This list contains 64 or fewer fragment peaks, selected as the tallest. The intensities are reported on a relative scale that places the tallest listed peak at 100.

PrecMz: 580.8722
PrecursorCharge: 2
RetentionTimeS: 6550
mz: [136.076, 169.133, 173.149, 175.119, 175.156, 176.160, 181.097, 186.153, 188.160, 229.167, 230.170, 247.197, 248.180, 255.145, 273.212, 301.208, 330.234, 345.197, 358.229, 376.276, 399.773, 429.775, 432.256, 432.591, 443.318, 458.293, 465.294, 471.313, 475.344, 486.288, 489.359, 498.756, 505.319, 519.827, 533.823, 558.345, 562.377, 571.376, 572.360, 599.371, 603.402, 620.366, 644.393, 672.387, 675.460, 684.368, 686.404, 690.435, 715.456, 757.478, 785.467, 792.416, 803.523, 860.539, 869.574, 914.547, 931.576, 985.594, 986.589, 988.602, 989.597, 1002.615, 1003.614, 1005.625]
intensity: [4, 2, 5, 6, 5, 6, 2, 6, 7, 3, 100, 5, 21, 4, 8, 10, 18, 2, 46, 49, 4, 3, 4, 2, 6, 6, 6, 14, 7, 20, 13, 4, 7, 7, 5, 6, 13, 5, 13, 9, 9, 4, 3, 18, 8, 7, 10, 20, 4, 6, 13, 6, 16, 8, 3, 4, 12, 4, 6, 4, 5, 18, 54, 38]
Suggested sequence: [+229.1629]-AGQLSVK[+229.1629]
Probability: 99%
Runners-up: n/a
PTMs: a TMT 6/10/11-plex tag on the N-terminus and a TMT 6/10/11-plex tag on K7
Chemical formula: C46[13C]8H95N11[15N]2O14
Theoretical neutral mass: 1159.7331 Da
Explained intensity: 49%
Bonds covered: 6 of 6
From protein: Complement component C8 gamma chain (C8G, P07360)
Taxon: Homo sapiens
Fragment matches:
230.170: cleaved tag
376.276: y1
358.229: b2
486.288: b3
330.234: a2
803.523: y5
572.360: p-NH3^2+
785.467: b6
562.377: y3
686.404: b5
301.208: b1
599.371: b4
675.460: y4
860.539: y6
273.212: a1
475.344: y2
458.293: a3
757.478: a6
571.376: a4

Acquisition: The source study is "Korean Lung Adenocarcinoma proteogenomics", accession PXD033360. The sample originates from Homo sapiens. Conditions of this sample: material: lung tissue; clinical group: never-smoker lung adenocarcinoma without EGFR or ALK alteration; extract: tryptic peptides, high-pH reversed-phase fraction, global proteome; fraction: 12. Digestion: trypsin. Precursors were fragmented using HCD; instrument: Q Exactive.